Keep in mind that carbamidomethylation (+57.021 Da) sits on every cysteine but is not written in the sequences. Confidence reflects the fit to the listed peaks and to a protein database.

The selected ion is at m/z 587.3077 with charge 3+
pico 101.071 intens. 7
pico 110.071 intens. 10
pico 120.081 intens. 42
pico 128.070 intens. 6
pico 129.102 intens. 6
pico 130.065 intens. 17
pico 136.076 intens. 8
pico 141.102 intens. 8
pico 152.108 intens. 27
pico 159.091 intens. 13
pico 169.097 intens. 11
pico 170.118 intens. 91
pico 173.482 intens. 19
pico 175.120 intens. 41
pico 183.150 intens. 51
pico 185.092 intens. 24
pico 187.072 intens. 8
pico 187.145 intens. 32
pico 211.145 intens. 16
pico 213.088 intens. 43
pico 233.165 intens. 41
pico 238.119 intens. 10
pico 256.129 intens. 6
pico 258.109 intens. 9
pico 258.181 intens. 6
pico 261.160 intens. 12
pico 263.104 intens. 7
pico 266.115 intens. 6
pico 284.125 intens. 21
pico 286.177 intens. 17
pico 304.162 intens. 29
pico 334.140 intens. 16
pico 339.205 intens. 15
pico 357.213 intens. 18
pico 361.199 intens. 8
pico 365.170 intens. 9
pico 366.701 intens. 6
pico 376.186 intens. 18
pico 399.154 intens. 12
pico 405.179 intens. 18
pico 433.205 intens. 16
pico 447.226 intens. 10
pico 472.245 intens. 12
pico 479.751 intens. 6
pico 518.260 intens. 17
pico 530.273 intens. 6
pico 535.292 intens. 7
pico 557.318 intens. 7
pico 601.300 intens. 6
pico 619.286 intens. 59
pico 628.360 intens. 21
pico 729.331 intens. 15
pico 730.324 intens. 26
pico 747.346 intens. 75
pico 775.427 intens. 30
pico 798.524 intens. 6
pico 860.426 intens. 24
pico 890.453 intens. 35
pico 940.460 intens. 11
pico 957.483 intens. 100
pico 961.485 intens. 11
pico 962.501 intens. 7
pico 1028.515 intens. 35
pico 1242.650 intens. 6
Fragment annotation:
175.120 → y1 +R
304.162 → y2 +E
433.205 → y3 +E
619.286 → y4 +W
747.346 → y5 +Q
860.426 → y6 +I
957.483 → y7 +P
1028.515 → y8 +A
1242.650 → y9 +K[+86.0368]
261.160 → b2 +IF
376.186 → b3 +D
447.226 → b4 +A
518.260 → b5 +A
366.701 → b6^2 +K[+86.0368]
729.331 → y5-H2O
730.324 → y5-NH3
365.170 → y5-H2O^2
940.460 → y7-NH3
233.165 → a2
141.102 → int AP-CO
169.097 → int AP
183.150 → int PI-CO
187.072 → int DA
211.145 → int PI
258.109 → int DAA
258.181 → int AK[+86.0368]-CO
263.104 → int FD
286.177 → int AK[+86.0368]
334.140 → int FDA
339.205 → int PIQ
357.213 → int AAK[+86.0368]
405.179 → int FDAA
472.245 → int DAAK[+86.0368]
101.071 → imm Q
120.081 → imm F
159.091 → imm W
Best hit: IFDAAK[+86.0368]APIQWEER
Match probability: 90%
Formula: C81H122N20O24
Precursor error: +4.1 ppm
Intensity explained: 63%
Backbone bonds with an ion: 12 of 13
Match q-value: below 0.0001
From protein: Isocitrate dehydrogenase [NAD] subunit alpha, mitochondrial (Idh3a, Q9D6R2)
Protein's organism: Mus musculus
Stretches of unproven order: I1-F2

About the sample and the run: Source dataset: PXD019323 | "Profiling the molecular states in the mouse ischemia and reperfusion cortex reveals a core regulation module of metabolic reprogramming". The material is from Mus musculus. Digestion protease: trypsin. Instrument: Q Exactive Plus; fragmentation: HCD.